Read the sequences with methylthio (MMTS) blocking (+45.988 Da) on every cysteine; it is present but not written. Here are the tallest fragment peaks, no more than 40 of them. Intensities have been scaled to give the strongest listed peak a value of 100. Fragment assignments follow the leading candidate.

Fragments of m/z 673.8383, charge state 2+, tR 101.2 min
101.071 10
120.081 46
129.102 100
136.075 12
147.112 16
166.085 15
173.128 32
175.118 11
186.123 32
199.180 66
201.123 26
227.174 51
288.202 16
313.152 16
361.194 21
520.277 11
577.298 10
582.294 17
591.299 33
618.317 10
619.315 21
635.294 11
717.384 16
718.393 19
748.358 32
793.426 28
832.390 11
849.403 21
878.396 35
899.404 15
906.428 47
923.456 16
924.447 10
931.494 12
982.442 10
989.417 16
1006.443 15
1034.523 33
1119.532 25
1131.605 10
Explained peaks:
166.085 → y1
313.152 → y2
619.315 → b5
748.358 → b6
849.403 → b7
906.428 → b8
1034.523 → b9
591.299 → b10++
582.294 → y5-NH3
120.081 → immonium F
136.075 → immonium Y
Peptide call: RGEIYETGKFF (confidence 99%)
Modified residues: none
Molecular formula: C63H91N15O18
Calculated mass: 1345.6667 Da
Error: -3.4 ppm
Intensity explained: 31%
Bonds covered: 6 of 10
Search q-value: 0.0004
Taxon: Saccharomyces cerevisiae

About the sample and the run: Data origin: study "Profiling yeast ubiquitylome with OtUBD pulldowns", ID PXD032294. Species of origin: Saccharomyces cerevisiae. Sample conditions: material: whole cell lysate, affinity pulldown eluate; medium: YPD; time: mid-exponential phase. Digestion was done with trypsin. Acquisition was done on Q Exactive.